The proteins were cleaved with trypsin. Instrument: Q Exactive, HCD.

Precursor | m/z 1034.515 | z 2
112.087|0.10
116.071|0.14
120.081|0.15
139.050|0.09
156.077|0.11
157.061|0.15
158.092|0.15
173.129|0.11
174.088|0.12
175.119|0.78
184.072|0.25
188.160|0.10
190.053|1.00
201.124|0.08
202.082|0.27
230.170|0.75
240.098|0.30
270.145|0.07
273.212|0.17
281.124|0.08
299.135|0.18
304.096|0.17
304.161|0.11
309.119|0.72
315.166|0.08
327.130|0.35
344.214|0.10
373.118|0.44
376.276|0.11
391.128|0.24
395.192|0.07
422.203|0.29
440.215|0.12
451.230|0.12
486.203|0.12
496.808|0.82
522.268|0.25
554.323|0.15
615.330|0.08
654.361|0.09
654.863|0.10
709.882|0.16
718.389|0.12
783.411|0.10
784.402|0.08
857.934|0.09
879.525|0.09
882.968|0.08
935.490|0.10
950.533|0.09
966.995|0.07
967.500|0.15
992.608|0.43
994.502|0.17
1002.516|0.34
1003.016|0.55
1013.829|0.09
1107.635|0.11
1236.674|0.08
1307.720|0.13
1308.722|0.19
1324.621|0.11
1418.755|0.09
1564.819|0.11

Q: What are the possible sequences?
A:
#1 [+42.0106]-M[+15.9949]NSLEQAEDLK[+229.1629]AFER (0.99)

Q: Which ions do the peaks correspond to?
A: {"175.119": "y1", "304.161": "y2", "451.230": "y3", "522.268": "y4", "879.525": "y5", "992.608": "y6", "1107.635": "y7", "554.323": "y7++", "1236.674": "y8", "1307.720": "y9", "654.361": "y9++", "718.389": "y10++", "1564.819": "y11", "882.968": "y13++", "190.053": "b1", "304.096": "b2", "391.128": "b3", "158.092": "y1-NH3", "1418.755": "y10-NH3", "709.882": "y10-NH3++", "240.098": "b2-CH4SO", "327.130": "b3-CH4SO", "373.118": "b3-H2O", "440.215": "b4-CH4SO", "486.203": "b4-H2O", "1002.516": "p-CH4SO++", "315.166": "int(NSL)", "112.087": "immonium R-NH3", "120.081": "immonium F", "230.170": "tag ion", "654.863": "y9++ isotope", "1003.016": "p-CH4SO++ isotope", "1308.722": "y9 isotope"}

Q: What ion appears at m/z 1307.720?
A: m/z 1307.720 is labelled y9, which refers to the last 9 residues (AEDLKAFER), charge 1+.

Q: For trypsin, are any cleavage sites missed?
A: Cleavage was missed after K11, for a total of 1.

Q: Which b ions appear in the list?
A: b1, b2 and b3.